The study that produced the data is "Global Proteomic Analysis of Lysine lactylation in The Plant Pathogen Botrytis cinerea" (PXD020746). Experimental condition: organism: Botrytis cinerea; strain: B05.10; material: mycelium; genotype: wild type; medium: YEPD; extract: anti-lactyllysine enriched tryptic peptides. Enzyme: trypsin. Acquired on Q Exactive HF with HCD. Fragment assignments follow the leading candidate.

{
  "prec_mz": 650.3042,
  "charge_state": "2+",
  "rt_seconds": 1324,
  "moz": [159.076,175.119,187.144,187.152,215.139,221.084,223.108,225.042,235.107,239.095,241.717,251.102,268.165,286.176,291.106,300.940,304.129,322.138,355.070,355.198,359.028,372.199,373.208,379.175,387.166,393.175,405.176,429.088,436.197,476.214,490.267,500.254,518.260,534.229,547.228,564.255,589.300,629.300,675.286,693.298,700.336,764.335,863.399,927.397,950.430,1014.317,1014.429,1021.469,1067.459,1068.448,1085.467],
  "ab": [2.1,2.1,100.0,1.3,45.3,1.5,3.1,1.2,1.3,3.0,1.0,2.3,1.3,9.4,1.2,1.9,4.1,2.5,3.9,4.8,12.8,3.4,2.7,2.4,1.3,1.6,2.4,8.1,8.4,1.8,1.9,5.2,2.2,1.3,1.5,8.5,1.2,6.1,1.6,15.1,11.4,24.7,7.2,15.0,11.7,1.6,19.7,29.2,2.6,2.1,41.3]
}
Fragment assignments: 159.076 [AS internal] | 175.119 [y(1)] | 187.144 [a(2)] | 215.139 [b(2)] | 223.108 [SY-CO internal] | 235.107 [YA internal] | 251.102 [SY internal] | 268.165 [b(3)-H2O] | 286.176 [b(3)] | 304.129 [ASY-H2O internal] | 322.138 [ASY internal] | 355.198 [b(4)-H2O] | 372.199 [y(4)-CH4SO] | 373.208 [b(4)] | 379.175 [y(3)] | 393.175 [ASYA internal] | 436.197 [y(4)] | 500.254 [y(5)-CH4SO] | 518.260 [b(5)-H2O] | 534.229 [y(10)-H2O²⁺] | 547.228 [y(5)-NH3] | 564.255 [y(5)] | 589.300 [b(6)-H2O] | 629.300 [y(6)-CH4SO] | 675.286 [y(6)-H2O] | 693.298 [y(6)] | 700.336 [y(7)-CH4SO] | 764.335 [y(7)] | 863.399 [y(8)-CH4SO] | 927.397 [y(8)] | 950.430 [y(9)-CH4SO] | 1014.429 [y(9)] | 1021.469 [y(10)-CH4SO] | 1067.459 [y(10)-H2O] | 1068.448 [y(10)-NH3] | 1085.467 [y(10)]
Call: TIASYAEQGGM[Oxidation]R (firm)
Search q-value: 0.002
Precursor neutral mass: 1298.594 Da